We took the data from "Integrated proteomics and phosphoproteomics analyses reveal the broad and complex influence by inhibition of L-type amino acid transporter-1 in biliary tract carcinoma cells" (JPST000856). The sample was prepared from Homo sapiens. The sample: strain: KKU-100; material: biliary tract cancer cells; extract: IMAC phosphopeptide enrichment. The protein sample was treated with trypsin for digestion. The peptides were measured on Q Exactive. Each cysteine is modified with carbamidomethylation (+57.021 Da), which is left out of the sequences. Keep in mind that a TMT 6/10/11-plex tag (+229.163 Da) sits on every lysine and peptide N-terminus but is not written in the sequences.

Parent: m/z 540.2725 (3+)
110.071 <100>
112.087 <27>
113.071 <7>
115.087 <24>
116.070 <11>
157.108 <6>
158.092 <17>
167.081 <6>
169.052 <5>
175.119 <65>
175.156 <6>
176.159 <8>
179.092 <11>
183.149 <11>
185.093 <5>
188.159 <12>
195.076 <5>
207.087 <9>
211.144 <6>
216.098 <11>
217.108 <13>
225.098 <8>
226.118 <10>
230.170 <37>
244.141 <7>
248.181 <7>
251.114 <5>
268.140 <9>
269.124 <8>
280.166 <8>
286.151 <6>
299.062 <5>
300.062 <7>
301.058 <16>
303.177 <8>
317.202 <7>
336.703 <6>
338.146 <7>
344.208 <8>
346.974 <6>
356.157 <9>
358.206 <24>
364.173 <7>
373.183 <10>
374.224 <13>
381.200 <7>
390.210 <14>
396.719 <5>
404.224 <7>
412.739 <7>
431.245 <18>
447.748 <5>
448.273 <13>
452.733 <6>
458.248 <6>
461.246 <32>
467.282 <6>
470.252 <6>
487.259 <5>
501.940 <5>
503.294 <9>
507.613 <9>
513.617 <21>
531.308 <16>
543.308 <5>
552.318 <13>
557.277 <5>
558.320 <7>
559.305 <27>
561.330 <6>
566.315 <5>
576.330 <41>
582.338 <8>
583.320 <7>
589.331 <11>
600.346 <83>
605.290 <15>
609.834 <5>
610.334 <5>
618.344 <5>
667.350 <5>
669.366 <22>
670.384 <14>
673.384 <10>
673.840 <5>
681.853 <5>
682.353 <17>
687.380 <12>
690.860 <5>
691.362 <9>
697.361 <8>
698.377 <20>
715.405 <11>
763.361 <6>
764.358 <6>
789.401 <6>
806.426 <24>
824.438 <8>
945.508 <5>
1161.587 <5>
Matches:
- SGGQRHS(+79.97)PLSQR (high)
Modifications: phosphorylation on S7; Elemental formula: C60[13C]4H109N23[15N]O23P; Calculated monoisotopic mass: 1617.7940 Da; Precursor error: +1.1 ppm; Matched intensity: 53%; Bond coverage: 10 of 11; Taxon: Homo sapiens; Observed mass: 1617.796 Da
Fragment ions: y1+ +R (175.12), y2+ +Q (303.18), y3+ +S (390.21), y4+ +L (503.29), y5+ +P (600.35), b1+ +S (317.20), b2+ +G (374.22), b3+ +G (431.25), b4+ +Q (559.31), b5+ +R (715.41), b5++ (358.21), y1-H2O+ (157.11), y1-NH3+ (158.09), y2-NH3+ (286.15), y3-NH3+ (373.18), y5-H2O+ (582.34), y5-NH3+ (583.32), y6-H3PO4+ (669.37), y7-H3PO4+ (806.43), b5-NH3+ (698.38), b7-H3PO4++ (461.25), b9-H3PO4++ (566.32), b10-H3PO4++ (609.83), a4+ (531.31), prec-H3PO4+++ (507.61), internal PL-CO (183.15), internal PL (211.14), internal SQ (216.10), H immonium (110.07), R-NH3 immonium (112.09), whole tag (230.17), b10-H3PO4++ isotope (610.33)